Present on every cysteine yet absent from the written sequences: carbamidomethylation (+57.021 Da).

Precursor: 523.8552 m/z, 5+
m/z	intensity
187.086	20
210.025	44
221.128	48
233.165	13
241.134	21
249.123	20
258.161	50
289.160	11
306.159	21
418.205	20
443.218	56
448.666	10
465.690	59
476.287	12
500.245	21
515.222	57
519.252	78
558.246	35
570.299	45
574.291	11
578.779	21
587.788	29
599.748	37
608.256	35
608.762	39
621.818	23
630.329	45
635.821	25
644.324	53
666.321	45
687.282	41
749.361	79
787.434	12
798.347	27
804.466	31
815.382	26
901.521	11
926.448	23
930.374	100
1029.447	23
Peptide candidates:
1. GIFHNNDKTFLIWVNEEDHMR: 99%
Molecular formula: C117H171N33O34S | Mass error: +0.4 ppm | Explained intensity: 54% | Cleavages seen: 11 of 20 | Precursor neutral mass: 2614.240 Da
Fragment assignments:
221.128	int. TF-CO
249.123	int. TF
306.159	y2
443.218	y3
465.690	y7 2+
515.222	y8 2+
558.246	y4
578.779	b10-H2O 2+
587.788	b10 2+
599.748	y9-NH3 2+
608.256	y9 2+
608.762	y9 2+ isotope
635.821	b11-NH3 2+
644.324	b11 2+
687.282	y5
798.347	b7
926.448	b8
930.374	y7
1029.447	y8

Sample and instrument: Sampled organism(s): Caenorhabditis elegans. Experimental condition: material: whole worms; extract: tryptic digest of worm lysate. The peptides come from proteins digested with trypsin. Instrument = Q Exactive.